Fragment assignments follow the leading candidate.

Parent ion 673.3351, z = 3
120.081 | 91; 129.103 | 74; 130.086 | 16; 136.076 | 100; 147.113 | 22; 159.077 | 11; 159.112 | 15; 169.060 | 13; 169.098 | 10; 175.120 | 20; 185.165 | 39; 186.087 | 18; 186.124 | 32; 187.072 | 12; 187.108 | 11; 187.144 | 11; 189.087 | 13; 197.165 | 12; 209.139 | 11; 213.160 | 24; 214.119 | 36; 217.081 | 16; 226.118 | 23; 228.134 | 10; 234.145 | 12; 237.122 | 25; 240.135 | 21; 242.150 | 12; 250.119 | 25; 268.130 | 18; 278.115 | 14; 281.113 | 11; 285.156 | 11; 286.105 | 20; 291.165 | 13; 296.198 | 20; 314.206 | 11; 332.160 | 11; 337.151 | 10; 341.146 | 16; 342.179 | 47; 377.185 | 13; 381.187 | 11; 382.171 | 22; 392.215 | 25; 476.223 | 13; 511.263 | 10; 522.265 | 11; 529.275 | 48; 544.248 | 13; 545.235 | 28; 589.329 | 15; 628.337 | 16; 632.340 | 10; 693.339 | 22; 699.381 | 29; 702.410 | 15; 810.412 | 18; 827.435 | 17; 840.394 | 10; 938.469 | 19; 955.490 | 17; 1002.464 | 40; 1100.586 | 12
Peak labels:
| m/z | ion |
|---|---|
| 147.113 | y1 |
| 234.145 | y2 |
| 392.215 | y4 |
| 529.275 | y5 |
| 628.337 | y6 |
| 699.381 | y7 |
| 827.435 | y8 |
| 955.490 | y9 |
| 810.412 | y15(2+) |
| 186.087 | b2 |
| 285.156 | b3 |
| 129.103 | y1-18 |
| 130.086 | y1-17 |
| 511.263 | y5-18 |
| 938.469 | y9-17 |
| 169.060 | b2-17 |
| 268.130 | b3-17 |
| 381.187 | b4-18 |
| 382.171 | b4-17 |
| 544.248 | b5-18 |
| 545.235 | b5-17 |
| 377.185 | VNY internal |
| 136.076 | Imm-Y |
Call: QGVNYVSESVQQAVHGTSK
Reliability: secure, 99%
Next best: none
Chemical formula: C85H136N26O31
Theoretical neutral mass: 2016.9865 Da
Error: -1.5 ppm
Bonds covered: 11 of 18
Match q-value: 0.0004

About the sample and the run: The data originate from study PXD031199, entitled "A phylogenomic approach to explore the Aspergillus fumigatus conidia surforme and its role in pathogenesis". The sample: material: conidial surface peptides (trypsin shaving); medium: potato dextrose agar. Protease for the digest: trypsin. Acquired on Q Exactive HF.